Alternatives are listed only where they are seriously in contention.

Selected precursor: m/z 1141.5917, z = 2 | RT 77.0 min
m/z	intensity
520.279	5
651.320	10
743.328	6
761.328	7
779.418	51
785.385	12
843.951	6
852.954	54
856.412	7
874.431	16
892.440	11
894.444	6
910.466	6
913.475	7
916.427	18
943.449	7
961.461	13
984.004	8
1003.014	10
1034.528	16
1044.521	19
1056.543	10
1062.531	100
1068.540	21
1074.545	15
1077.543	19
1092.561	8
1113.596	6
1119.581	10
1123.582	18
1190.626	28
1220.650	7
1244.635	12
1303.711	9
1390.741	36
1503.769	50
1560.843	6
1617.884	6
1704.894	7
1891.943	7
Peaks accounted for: y4+ 520.279, y5+ 651.320, y6+ 779.418, y16-H2O++ 843.951, y16++ 852.954, b9-H2O+ 874.431, b9+ 892.440, y7+ 894.444, y17++ 910.466, b10-H2O+ 961.461, y18++ 984.004, b19++ 1003.014, y19++ 1034.528, y9-H2O+ 1044.521, y9+ 1062.531, b20++ 1068.540, b11-H2O+ 1074.545, b11+ 1092.561, y10+ 1190.626, b12+ 1220.650, y11+ 1303.711, y12+ 1390.741, b15+ 1503.769, y14+ 1560.843, y16+ 1704.894, b18+ 1891.943
Peptide matches: {"TLTFDSGGISLKPADKMELMK": 0.99}
Mods: none | Error: -0.4 ppm | Bonds covered: 16 of 20 | Neutral mass: 2281.169 Da | Residues whose order the peaks leave open: T1-L2, S6-G7, G8-I9, P13-A14

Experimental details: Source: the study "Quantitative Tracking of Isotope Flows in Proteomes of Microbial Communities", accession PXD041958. For digestion, trypsin was used. Fragmentation by CID; spectra measured on LTQ Orbitrap Velos.